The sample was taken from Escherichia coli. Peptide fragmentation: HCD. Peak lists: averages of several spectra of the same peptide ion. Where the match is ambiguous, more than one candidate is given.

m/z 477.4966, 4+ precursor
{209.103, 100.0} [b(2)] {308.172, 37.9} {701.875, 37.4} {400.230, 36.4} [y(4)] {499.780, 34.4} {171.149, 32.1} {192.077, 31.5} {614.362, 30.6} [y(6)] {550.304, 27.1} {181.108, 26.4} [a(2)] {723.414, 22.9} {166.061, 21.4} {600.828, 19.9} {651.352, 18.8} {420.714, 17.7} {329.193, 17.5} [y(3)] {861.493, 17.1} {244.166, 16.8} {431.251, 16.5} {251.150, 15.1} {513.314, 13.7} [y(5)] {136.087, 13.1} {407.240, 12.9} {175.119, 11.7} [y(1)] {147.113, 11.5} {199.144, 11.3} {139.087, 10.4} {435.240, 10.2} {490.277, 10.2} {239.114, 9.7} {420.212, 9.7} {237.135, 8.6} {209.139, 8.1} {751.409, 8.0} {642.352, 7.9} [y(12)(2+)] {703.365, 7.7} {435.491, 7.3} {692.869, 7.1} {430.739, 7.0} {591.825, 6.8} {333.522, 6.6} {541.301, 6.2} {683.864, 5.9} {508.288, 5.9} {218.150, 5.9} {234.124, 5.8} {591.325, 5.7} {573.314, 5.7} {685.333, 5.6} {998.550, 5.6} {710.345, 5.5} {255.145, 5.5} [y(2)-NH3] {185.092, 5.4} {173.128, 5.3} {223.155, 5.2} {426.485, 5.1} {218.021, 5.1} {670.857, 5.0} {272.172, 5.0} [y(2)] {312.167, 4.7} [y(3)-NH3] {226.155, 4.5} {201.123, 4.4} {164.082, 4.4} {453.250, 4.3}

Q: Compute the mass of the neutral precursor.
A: First m/z − 1.00728, then × 4: 1905.957 Da.

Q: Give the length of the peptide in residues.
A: 17 residues long.

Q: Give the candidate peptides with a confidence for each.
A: HAH(ph)VVTTTTHKTLAGPR
Assignment confidence: secure

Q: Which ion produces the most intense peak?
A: m/z 209.103: b(2), the first 2 residues (HA), charge 1+.